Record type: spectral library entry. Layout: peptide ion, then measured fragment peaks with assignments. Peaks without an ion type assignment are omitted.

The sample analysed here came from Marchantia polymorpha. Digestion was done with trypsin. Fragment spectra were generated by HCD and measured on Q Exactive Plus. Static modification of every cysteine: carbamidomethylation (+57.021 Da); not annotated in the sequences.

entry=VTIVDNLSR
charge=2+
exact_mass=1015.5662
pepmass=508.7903
m/e & relative abundance & Annotation \\
173.128 & 45 & a2+ \\
175.119 & 17 & y1+ \\
183.112 & 17 & b2-H2O+ \\
201.123 & 50 & b2+ \\
262.149 & 6 & y2+ \\
296.196 & 24 & b3-H2O+ \\
375.235 & 5 & y3+ \\
489.277 & 28 & y4+ \\
604.304 & 61 & y5+ \\
703.372 & 100 & y6+ \\
816.456 & 83 & y7+ \\
917.502 & 24 & y8+ \\
Probability correct: 99%

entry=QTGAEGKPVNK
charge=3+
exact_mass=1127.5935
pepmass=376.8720
m/e & relative abundance & Annotation \\
101.071 & 22 & a1+ \\
102.055 & 11 & immonium E \\
129.066 & 17 & int GA \\
129.102 & 100 & y1-H2O+ \\
130.087 & 13 & y1-NH3+ \\
147.113 & 18 & y1+ \\
159.076 & 6 & int TG \\
169.133 & 8 & int PV-CO \\
173.092 & 4 & int AE-CO \\
186.124 & 21 & int GK \\
197.129 & 7 & int PV \\
201.087 & 3 & int AE \\
212.102 & 9 & b2-H2O+ \\
213.087 & 11 & b2-NH3+ \\
229.142 & 18 & y4++ \\
230.113 & 5 & b2+ \\
244.127 & 6 & y2-NH3+ \\
258.108 & 4 & int GAE \\
261.156 & 24 & y2+ \\
269.124 & 3 & b3-H2O+ \\
270.107 & 5 & b3-NH3+ \\
311.171 & 8 & int PVN \\
321.700 & 12 & y6++ \\
340.161 & 15 & b4-H2O+ \\
341.146 & 5 & b4-NH3+ \\
360.223 & 5 & y3+ \\
370.868 & 21 & precursor-H2O+++ \\
386.222 & 9 & y7++ \\
421.741 & 12 & y8++ \\
439.266 & 4 & y4-H2O+ \\
440.250 & 5 & y4-NH3+ \\
450.250 & 38 & y9++ \\
457.277 & 61 & y4+ \\
469.203 & 13 & b5-H2O+ \\
500.773 & 6 & y10++ \\
526.225 & 12 & b6-H2O+ \\
585.368 & 3 & y5+ \\
642.392 & 16 & y6+ \\
654.319 & 5 & b7-H2O+ \\
771.434 & 7 & y7+ \\
Probability correct: 99%

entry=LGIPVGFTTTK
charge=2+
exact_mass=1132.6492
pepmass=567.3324
m/e & relative abundance & Annotation \\
120.081 & 21 & immonium F \\
129.102 & 18 & y1-H2O+ \\
130.086 & 6 & y1-NH3+ \\
143.117 & 7 & a2+ \\
147.112 & 10 & y1+ \\
157.096 & 3 & int VG \\
169.133 & 32 & int PV-CO \\
171.112 & 14 & b2+ \\
183.148 & 6 & int IP-CO \\
197.128 & 17 & int PV \\
211.144 & 4 & int IP \\
248.159 & 4 & y2+ \\
249.122 & 4 & int FT \\
254.150 & 4 & int PVG \\
284.196 & 6 & b3+ \\
349.207 & 4 & y3+ \\
401.216 & 3 & int PVGF \\
425.736 & 83 & y8++ \\
450.254 & 8 & y4+ \\
482.277 & 3 & y9++ \\
502.262 & 3 & int PVGFT \\
597.323 & 3 & y5+ \\
636.328 & 3 & y6-H2O+ \\
654.344 & 51 & y6+ \\
753.412 & 21 & y7+ \\
832.450 & 5 & y8-H2O+ \\
850.464 & 100 & y8+ \\
1020.568 & 5 & y10+ \\
Probability correct: 99%

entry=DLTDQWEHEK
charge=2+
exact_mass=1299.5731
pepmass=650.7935
m/e & relative abundance & Annotation \\
102.055 & 11 & immonium E \\
110.071 & 34 & immonium H \\
129.102 & 36 & y1-H2O+ \\
130.086 & 14 & y1-NH3+ \\
147.113 & 22 & y1+ \\
201.123 & 100 & a2+ \\
229.118 & 38 & b2+ \\
258.143 & 11 & y2-H2O+ \\
330.166 & 12 & b3+ \\
413.215 & 22 & y3+ \\
420.189 & 9 & y6-NH3++ \\
524.246 & 8 & y4-H2O+ \\
536.736 & 26 & y8++ \\
542.252 & 8 & y4+ \\
641.783 & 16 & precursor-H2O++ \\
728.334 & 28 & y5+ \\
856.390 & 15 & y6+ \\
971.411 & 24 & y7+ \\
1072.462 & 42 & y8+ \\
Probability correct: 99%